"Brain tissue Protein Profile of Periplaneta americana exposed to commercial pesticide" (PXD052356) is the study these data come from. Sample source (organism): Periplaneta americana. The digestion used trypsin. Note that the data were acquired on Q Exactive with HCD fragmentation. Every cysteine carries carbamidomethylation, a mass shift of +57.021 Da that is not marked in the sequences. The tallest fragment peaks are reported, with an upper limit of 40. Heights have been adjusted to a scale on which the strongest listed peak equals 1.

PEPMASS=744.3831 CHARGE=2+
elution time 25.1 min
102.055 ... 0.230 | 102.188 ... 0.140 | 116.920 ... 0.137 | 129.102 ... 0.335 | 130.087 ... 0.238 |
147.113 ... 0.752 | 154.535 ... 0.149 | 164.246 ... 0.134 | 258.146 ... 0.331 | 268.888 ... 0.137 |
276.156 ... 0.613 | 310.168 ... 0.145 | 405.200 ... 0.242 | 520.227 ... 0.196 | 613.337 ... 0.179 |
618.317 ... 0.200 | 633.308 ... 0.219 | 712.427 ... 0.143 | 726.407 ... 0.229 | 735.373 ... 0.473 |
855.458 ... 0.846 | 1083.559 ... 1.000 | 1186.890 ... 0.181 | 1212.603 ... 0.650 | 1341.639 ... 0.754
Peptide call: VRDLELELDEEK - secure, 99%
Chemical formula: C63H106N16O25
Theoretical neutral mass: 1486.7515 Da
Mass error: +0.1 ppm
Explained intensity: 84%
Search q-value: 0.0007
Neutral mass: 1486.752 Da
Residues the ladder does not order: V1-E5
Labelled peaks: [(147.113, "y(1)"), (276.156, "y(2)"), (405.200, "y(3)"), (520.227, "y(4)"), (633.308, "y(5)"), (613.337, "b(5)"), (726.407, "b(6)"), (855.458, "b(7)"), (1083.559, "b(9)"), (1212.603, "b(10)"), (1341.639, "b(11)"), (129.102, "y(1)-H2O"), (130.087, "y(1)-NH3"), (258.146, "y(2)-H2O"), (735.373, "prec-H2O²⁺"), (102.055, "imm. E")]